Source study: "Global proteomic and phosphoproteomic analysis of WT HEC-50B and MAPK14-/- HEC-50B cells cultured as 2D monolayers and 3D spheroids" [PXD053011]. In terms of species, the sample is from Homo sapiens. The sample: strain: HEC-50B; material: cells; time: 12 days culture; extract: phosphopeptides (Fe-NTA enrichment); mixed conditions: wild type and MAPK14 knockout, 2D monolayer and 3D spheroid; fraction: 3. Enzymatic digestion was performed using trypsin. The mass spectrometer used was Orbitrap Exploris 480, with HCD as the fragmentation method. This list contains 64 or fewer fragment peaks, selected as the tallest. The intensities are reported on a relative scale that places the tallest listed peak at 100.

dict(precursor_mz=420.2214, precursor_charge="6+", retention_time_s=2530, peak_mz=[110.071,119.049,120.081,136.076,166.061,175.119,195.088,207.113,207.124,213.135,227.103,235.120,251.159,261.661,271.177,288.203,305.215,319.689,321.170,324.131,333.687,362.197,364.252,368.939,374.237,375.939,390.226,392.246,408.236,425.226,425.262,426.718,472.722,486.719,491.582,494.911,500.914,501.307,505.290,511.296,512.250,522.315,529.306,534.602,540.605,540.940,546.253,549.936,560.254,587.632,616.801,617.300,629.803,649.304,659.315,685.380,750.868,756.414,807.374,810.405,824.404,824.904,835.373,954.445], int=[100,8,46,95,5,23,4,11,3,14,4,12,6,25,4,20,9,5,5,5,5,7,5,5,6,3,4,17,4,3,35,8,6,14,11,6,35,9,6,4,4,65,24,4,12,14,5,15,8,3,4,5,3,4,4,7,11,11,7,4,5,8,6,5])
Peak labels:
175.119 y1
288.203 y2
425.262 y3
213.135 y3++
522.315 y4
261.661 y4++
685.380 y5
756.414 y6
392.246 b1
529.306 b2
333.687 b3++
362.197 b4++
426.718 b5++
750.868 b10++
500.914 b10+++
824.404 b11++
549.936 b11+++
587.632 b12+++
271.177 y2-NH3
408.236 y3-NH3
505.290 y4-NH3
511.296 b2-H2O
364.252 a1
501.307 a2
195.088 int(HG)
207.124 int(PH-CO)
227.103 int(PE)
235.120 int(PH)
324.131 int(HGE)
512.250 int(ERPE)
110.071 immonium H
120.081 immonium F
136.076 immonium Y
305.215 whole tag
824.904 b11++ isotope
Potential peptides: {"[TMTpro]-SHHGEHERPEFIAYPHLR": "99%"}
PTMs: a TMTpro tag on the N-terminus; Mass error: +2.1 ppm; Bond coverage: 13 of 17